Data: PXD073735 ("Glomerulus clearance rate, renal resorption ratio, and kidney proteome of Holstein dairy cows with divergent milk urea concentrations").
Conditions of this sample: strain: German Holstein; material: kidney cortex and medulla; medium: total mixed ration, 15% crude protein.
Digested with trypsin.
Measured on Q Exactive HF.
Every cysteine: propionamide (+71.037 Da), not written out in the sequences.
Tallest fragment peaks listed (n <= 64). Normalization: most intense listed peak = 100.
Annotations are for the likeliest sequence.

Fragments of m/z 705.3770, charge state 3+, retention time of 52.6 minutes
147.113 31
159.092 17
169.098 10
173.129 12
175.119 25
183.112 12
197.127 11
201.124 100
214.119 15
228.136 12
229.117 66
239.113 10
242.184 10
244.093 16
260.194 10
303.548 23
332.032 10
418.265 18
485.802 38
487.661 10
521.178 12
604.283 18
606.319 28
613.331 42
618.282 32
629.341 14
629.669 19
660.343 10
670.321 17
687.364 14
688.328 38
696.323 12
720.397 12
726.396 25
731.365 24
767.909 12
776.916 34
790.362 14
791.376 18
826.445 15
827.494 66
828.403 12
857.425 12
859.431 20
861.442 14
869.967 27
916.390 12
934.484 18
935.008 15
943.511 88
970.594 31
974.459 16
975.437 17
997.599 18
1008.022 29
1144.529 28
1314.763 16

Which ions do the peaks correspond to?
201.124 [a2]; 943.511 [y17²⁺]; 229.117 [b2]; 485.802 [y9²⁺]; 776.916 [y14²⁺]; 970.594 [y9]; 147.113 [y1]; 1008.022 [y18²⁺]; 1144.529 [b10]; 869.967 [y16²⁺]; 726.396 [y13²⁺]; 629.669 [y17³⁺ M+1]; 934.484 [y17-H2O²⁺]; 418.265 [y4]; 244.093 [internal QD]; 826.445 [y15²⁺]; 629.341 [y17³⁺]; 861.442 [y16-NH3²⁺]; 767.909 [y14-H2O²⁺]; 239.113 [internal TH]; 242.184 [y2-H2O]; 260.194 [y2]

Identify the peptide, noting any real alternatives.
1. VEFSVTHTQDPDKVISALK, 99%